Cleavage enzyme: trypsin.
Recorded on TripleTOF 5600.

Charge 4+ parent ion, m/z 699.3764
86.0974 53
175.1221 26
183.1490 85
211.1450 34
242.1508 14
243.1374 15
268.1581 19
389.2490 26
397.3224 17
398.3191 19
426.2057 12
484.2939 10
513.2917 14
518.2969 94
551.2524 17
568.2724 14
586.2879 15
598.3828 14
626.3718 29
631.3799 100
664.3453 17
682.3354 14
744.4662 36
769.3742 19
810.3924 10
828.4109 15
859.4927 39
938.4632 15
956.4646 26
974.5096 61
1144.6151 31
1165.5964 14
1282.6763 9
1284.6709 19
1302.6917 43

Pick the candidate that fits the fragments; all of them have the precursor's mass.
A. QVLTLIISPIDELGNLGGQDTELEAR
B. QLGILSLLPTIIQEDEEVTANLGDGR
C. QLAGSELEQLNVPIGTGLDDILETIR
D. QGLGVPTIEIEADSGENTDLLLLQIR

Choice C, QLAGSELEQLNVPIGTGLDDILETIR.

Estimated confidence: high, 99%
What each peak is: 175.1221 (y1), 389.2490 (y3), 518.2969 (y4), 631.3799 (y5), 744.4662 (y6), 859.4927 (y7), 974.5096 (y8), 1144.6151 (y10), 1302.6917 (y12), 242.1508 (b2), 586.2879 (b6), 828.4109 (b8), 956.4646 (b9), 1282.6763 (b12), 1284.6709 (y12-H2O), 568.2724 (b6-H2O), 682.3354 (b7-NH3), 810.3924 (b8-H2O), 938.4632 (b9-H2O), 1165.5964 (b11-H2O), 183.1490 (int PI-CO), 211.1450 (int PI), 86.0974 (immonium L/I)